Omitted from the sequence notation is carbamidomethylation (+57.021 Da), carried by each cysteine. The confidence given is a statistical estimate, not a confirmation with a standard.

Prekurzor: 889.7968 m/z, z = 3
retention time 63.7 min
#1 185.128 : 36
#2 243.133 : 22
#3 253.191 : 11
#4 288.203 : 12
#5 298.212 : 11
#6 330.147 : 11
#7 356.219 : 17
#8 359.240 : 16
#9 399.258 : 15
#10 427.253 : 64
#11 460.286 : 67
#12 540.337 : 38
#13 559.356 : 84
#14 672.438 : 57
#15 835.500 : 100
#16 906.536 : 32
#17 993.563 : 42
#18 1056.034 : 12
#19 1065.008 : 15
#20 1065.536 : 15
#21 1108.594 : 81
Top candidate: ALLELPMTISDNGGFDSAYLVTALR
How sure: 99%
Competing matches: none in contention
Formula: C119H191N29O38S; Calculated monoisotopic mass: 2666.3626 Da; Precursor mass error: +2.3 ppm; Explained intensity: 93%; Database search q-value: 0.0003; Neutral mass: 2666.369 Da; Order taken from the database: A1-L2, P6-F15, L24-R25
Peak assignments: {"185.128": "b(2)+", "243.133": "int(LE)", "288.203": "y(2)+", "298.212": "b(3)+", "330.147": "int(PMT)", "356.219": "int(LLE)", "359.240": "y(3)+", "399.258": "a(4)+", "427.253": "b(4)+", "460.286": "y(4)+", "540.337": "b(5)+", "559.356": "y(5)+", "672.438": "y(6)+", "835.500": "y(7)+", "906.536": "y(8)+", "993.563": "y(9)+", "1108.594": "y(10)+"}

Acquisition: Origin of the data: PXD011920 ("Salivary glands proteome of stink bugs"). Sample conditions: material: salivary glands (mature females); extract: soluble protein, trypsin digest. The protease used was trypsin. The spectra were recorded on Q Exactive Plus.